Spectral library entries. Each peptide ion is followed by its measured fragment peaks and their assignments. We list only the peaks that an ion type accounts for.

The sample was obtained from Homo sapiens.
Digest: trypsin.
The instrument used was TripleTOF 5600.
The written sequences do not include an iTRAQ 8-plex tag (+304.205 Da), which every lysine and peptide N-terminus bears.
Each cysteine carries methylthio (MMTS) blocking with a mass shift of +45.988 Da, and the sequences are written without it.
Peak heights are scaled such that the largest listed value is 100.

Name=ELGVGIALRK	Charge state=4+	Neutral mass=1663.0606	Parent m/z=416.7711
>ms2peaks
214.117 = 6% (internal-GVG),
242.150 = 9% (internal-GIA),
305.209 = 51% (intact tag),
396.271 = 11% (y4 2+),
434.255 = 100% (b1),
451.316 = 70% (y1),
481.326 = 44% (y6 2+),
547.336 = 11% (b2),
586.352 = 7% (b3-H2O),
598.375 = 27% (b9-H2O 2+),
604.362 = 36% (b3),
685.423 = 5% (b4-H2O),
1117.736 = 15% (y8)
Match confidence: very strong, 98%

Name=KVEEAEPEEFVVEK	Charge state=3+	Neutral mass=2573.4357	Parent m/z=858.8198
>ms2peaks
451.315 = 100% (y1),
483.316 = 56% (b3 2+),
547.833 = 45% (b4 2+),
580.359 = 67% (y2),
583.362 = 58% (b5 2+),
602.284 = 33% (internal-PEEFV),
647.878 = 90% (b6 2+),
778.505 = 44% (y4),
825.437 = 44% (b9 2+),
925.562 = 26% (y5),
948.589 = 22% (b3-NH3),
1054.606 = 11% (y6),
1094.654 = 44% (b4)
Match confidence: very strong, 99%

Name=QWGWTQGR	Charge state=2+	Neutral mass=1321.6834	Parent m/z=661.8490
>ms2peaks
175.119 = 44% (y1),
305.213 = 60% (intact tag),
360.200 = 16% (y3),
433.271 = 100% (b1),
704.344 = 56% (y6),
873.387 = 12% (y7-NH3),
890.430 = 70% (y7)
Match confidence: very strong, 98%

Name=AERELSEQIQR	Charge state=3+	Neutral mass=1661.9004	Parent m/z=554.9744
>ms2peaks
112.086 = 23% (immonium R-NH3),
175.120 = 100% (y1),
303.176 = 16% (y2),
305.214 = 25% (intact tag),
376.243 = 21% (b1),
505.296 = 13% (b2),
544.320 = 18% (y4),
560.305 = 14% (b7 2+),
624.324 = 13% (b8 2+),
760.391 = 15% (y6),
773.423 = 15% (b4-NH3)
Match confidence: very strong, 99%

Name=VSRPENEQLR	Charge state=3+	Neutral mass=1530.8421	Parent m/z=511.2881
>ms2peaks
101.071 = 4% (immonium Q),
112.087 = 9% (immonium R-NH3),
158.095 = 17% (y1-NH3),
175.119 = 41% (y1),
288.206 = 4% (y2),
305.215 = 16% (intact tag),
376.290 = 5% (a1),
404.279 = 21% (b1),
416.267 = 11% (y3),
443.220 = 4% (y7 2+),
491.313 = 5% (b2),
494.279 = 5% (b6 2+),
545.300 = 5% (y4),
558.808 = 4% (b7 2+),
622.840 = 4% (b8 2+),
630.384 = 8% (b3-NH3),
647.414 = 5% (b3),
659.353 = 12% (y5),
788.398 = 4% (y6),
885.440 = 20% (y7),
1531.855 = 100% (precursor)
Match confidence: very strong, 99%